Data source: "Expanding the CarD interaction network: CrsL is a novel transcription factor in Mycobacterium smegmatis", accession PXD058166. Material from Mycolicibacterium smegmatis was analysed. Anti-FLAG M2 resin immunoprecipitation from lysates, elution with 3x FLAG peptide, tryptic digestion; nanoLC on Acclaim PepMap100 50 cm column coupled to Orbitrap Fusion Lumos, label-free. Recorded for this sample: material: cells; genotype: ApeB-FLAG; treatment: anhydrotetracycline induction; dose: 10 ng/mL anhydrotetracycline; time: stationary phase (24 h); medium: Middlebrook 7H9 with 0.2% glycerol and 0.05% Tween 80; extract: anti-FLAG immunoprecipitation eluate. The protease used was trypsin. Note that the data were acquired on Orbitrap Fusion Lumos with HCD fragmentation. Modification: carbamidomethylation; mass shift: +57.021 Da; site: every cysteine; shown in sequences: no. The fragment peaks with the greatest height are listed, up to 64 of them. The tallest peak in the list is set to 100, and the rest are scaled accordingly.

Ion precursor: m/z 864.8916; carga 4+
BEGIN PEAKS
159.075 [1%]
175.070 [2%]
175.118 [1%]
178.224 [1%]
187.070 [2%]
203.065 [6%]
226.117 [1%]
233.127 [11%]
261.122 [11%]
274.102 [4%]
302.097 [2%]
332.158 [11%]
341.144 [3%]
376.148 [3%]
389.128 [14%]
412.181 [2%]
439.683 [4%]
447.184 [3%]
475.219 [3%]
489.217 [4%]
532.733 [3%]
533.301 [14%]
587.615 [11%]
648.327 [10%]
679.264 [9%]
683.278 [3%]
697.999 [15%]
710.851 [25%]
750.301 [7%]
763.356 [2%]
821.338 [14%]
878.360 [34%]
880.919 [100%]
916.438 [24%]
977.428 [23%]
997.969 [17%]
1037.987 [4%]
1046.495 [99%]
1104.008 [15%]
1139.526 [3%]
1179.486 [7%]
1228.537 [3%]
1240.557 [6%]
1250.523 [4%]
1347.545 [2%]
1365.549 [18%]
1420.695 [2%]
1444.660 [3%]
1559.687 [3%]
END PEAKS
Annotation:
175.118 y1 +R
533.301 y5
648.327 y6 +D
763.356 y7 +D
1420.695 y13
710.851 y13^2
880.919 y17^2
587.615 y17^3
916.438 y18^2 +A
997.969 y19^2 +Y
1046.495 y20^2 +P
697.999 y20^3
1104.008 y21^2 +D
1139.526 y22^2 +A
1240.557 y24^2 +SD
679.264 b5
750.301 b6 +A
821.338 b7 +A
878.360 b8 +G
439.683 b8^2
977.428 b9 +V
489.217 b9^2
532.733 b10^2 +S
1179.486 b11 +D
1250.523 b12 +A
1365.549 b13 +D
683.278 b13^2
1037.987 y20-17^2
1347.545 b13-18
159.075 int(DA-28)
175.070 int(SD-28)
187.070 int(DA)
203.065 int(SD)
226.117 int(APG)
233.127 int(PY-28)
261.122 int(PY)
274.102 int(SDA)
302.097 int(DAD)
332.158 int(PYA)
341.144 int(PGAD)
376.148 int(DPY)
389.128 int(SDAD)
447.184 int(ADPY)
Suggested sequence: YRDEDAAGVSDADPYAPGADTRADTLDDAVTSR (98%)
Molecular formula: C142H218N42O59; Precursor mass error: +0.7 ppm; Matched intensity: 97%; Cleavages seen: 17 of 32; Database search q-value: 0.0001; Protein: LGFP repeat protein (MSMEG_2739, A0QVY4); Residues: 519-551; Species: Mycolicibacterium smegmatis; Residues the ladder does not order: Y1-D5, P17-D20, T21-L26, A29-S32